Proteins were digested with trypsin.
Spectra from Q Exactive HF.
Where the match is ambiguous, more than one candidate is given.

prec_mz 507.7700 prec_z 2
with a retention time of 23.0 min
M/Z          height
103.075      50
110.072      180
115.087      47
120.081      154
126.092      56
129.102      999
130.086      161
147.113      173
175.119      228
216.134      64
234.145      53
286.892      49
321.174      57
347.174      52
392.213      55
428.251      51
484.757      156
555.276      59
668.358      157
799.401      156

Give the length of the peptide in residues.
It has 9 residues.

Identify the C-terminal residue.
K = lysine.

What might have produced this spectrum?
SKMIYASSK
Match probability: 99%

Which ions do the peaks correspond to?
y1-H2O 129.102 | y1-NH3 130.086 | y1 147.113 | b2 216.134 | y2 234.145 | y3 321.174 | b3 347.174 | y4 392.213 | y5 555.276 | y6 668.358 | y7 799.401